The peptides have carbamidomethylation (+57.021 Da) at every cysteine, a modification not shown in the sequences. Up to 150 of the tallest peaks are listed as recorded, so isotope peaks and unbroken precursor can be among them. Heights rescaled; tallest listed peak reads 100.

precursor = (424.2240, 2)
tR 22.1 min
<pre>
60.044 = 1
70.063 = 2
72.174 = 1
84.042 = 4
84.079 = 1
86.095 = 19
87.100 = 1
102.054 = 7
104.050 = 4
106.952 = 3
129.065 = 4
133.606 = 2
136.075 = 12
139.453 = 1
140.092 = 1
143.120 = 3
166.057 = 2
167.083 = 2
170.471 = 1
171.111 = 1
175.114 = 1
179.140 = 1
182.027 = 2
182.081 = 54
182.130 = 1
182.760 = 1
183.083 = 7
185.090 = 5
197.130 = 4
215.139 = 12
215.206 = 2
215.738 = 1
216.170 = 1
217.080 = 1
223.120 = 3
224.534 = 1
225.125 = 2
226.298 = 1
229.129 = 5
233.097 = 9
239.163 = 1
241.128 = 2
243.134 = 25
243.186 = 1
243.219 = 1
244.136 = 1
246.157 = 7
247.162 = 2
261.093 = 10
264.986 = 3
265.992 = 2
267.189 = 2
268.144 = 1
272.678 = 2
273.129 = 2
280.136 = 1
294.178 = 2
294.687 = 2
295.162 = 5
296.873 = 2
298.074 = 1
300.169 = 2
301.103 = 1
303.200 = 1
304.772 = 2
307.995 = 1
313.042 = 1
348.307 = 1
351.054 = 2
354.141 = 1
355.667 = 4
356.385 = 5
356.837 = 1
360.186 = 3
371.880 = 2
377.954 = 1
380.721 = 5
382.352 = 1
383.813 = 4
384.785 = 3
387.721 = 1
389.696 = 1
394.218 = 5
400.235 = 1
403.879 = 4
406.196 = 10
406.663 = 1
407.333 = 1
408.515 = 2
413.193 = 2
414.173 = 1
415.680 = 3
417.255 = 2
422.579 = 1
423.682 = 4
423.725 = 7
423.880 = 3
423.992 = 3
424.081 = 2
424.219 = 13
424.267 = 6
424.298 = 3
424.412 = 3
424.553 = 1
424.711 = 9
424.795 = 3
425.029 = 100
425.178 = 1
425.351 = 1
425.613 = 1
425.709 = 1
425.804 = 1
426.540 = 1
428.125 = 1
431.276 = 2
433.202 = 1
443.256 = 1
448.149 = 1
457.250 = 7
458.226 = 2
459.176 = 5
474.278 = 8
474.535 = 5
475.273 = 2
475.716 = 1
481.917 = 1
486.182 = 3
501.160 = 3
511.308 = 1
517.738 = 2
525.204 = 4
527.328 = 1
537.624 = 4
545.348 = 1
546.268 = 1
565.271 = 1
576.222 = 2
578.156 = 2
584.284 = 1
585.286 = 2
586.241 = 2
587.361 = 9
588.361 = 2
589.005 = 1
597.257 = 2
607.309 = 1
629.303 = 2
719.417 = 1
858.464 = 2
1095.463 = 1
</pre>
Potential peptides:
1) EMLGK[Carbamyl]AR | high
Modified residues: carbamylation on K5
Theoretical neutral mass: 846.4382 Da
Mass error: -5.6 ppm
Intensity explained: 16%
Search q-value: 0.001
From protein: Electron transfer flavoprotein alpha subunit (etfA1, I3R858)
Species: Haloferax mediterranei
Order not fixed by the main ion series: E1-M2, A6-R7
Assigned peaks: 86.095 is immonium L/I, 102.054 is a1, 104.050 is immonium M, 229.129 is y2-17, 233.097 is a2, 246.157 is y2, 247.162 is y2 isotope, 261.093 is b2, 400.235 is y3-17, 413.193 is b4-18, 417.255 is y3, 457.250 is y4-17, 474.278 is y4, 584.284 is b5-18, 587.361 is y5, 588.361 is y5 isotope

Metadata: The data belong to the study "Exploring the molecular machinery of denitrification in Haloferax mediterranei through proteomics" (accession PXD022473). The biological material was derived from Haloferax mediterranei ATCC 33500. Membrane pellet solubilised with Triton X-100, enriched by DEAE-Sepharose then Q-Sepharose; TCA precipitation, reduction, alkylation, trypsin in-solution digestion, C18 desalting; Agilent 1290 LC with AdvanceBio peptide mapping column, 6550 QTOF, positive ESI, Auto MS/MS top 20. The sample: strain: R-4 (ATCC 33500); material: membrane fraction (detergent micelles); genotype: wild type; treatment: anaerobic with 50 mM nitrate (denitrifying); time: 6 days anaerobic incubation; medium: 20% salt water with 0.5% yeast extract; extract: Triton X-100 solubilised membrane proteins; method: reversed-phase peptide LC, positive ESI QTOF, Auto MS/MS. Enzyme used for proteolysis: trypsin. Fragmentation | CID.